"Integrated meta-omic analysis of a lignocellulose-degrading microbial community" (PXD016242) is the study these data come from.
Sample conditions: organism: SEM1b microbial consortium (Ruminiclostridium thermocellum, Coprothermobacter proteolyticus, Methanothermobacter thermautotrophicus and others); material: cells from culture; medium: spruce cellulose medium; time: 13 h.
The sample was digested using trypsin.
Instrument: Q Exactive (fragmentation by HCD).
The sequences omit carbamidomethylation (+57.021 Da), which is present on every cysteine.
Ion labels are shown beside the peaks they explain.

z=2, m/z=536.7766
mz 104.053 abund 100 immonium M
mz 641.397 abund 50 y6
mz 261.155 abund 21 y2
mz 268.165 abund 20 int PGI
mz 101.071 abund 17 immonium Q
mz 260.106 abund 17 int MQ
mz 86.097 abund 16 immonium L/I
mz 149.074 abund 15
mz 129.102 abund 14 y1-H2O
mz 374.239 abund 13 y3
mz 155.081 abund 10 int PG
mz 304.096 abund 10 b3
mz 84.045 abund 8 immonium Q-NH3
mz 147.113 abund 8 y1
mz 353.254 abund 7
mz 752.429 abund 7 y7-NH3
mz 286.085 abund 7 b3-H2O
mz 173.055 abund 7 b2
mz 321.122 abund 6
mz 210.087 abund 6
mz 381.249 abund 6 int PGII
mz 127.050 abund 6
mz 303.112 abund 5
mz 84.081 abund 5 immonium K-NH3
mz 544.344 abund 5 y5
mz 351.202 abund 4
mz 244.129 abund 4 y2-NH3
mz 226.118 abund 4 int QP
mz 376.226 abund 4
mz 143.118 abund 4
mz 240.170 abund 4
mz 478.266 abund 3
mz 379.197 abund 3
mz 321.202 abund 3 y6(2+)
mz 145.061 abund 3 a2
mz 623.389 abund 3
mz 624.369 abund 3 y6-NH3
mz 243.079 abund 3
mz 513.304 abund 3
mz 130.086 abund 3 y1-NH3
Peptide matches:
- GDMQPGIINK (confidence 99%)
Modified residues: none | Elemental formula: C45H77N13O15S | Precursor error: +0.3 ppm | From protein: 5,10-methenyltetrahydromethanopterin hydrogenase (hmd, Q50758) | Residues: 148-157 | Taxon: Methanothermobacter thermautotrophicus | Measured neutral mass: 1071.539 Da | Order not fixed by the main ion series: G1-D2, G6-I7